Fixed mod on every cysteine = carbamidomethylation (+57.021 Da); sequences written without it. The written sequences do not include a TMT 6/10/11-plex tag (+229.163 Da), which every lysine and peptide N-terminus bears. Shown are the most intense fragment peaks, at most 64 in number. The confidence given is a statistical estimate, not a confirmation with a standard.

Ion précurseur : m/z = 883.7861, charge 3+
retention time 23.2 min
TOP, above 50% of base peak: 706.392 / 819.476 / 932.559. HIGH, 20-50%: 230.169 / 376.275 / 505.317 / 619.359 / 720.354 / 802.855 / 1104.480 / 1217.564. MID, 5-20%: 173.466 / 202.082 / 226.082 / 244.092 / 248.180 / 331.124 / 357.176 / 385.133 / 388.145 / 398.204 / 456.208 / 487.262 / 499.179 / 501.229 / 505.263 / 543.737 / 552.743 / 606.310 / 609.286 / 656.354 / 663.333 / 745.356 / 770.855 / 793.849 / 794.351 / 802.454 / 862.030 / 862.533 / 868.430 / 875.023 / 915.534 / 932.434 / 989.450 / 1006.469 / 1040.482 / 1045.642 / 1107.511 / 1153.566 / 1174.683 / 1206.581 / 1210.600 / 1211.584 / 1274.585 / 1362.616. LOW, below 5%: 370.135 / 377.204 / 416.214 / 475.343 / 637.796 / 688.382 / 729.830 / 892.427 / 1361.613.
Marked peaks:
202.082 → SN internal
226.082 → NE-H2O internal
230.169 → cleaved tag
244.092 → NE internal
331.124 → SNE internal
357.176 → NEI internal
376.275 → y_1
377.204 → b_1
385.133 → PDGD internal
388.145 → GSNE internal
505.263 → b_2
505.317 → y_2
606.310 → b_3
619.359 → y_3
656.354 → b_5-CH4SO
663.333 → b_4
688.382 → y_10^2
706.392 → y_4
720.354 → b_5
802.454 → y_5-NH3
819.476 → y_5
868.430 → b_7-CH4SO
915.534 → y_6-NH3
932.434 → b_7
932.559 → y_6
989.450 → b_8
1040.482 → b_9-CH4SO
1045.642 → y_7
1104.480 → b_9
1153.566 → b_10-CH4SO
1174.683 → y_8
1217.564 → b_10
1274.585 → b_11
1361.613 → b_12
1362.616 → b_12 iso1
Plausible peptides:
  M(+15.99)QTGGPDGDLGSNEILLSNEK: 99%
Chemical formula: C105[13C]8H187N27[15N]2O41S | Monoisotopic mass: 2648.3369 Da | Mass error: -0.2 ppm | Bonds covered: 19 of 20 | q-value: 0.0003 | From protein: NAD-specific glutamate dehydrogenase (CTHT_0027020, G0S6V6) | Measured neutral mass: 2648.336 Da | Order not shown by the fragments: P6-D7

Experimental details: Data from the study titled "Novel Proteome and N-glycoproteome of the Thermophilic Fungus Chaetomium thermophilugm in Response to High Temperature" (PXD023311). Organism of origin: Thermochaetoides thermophila. Experimental condition: strain: CGMCC 3.17990; material: mycelium; medium: CCM medium; time: 3 days growth; temperature: 30, 50 and 55 °C mixed in one TMT set; fraction: 8. The proteins had been digested by trypsin. MS2 spectra: HCD, acquired on Q Exactive Plus.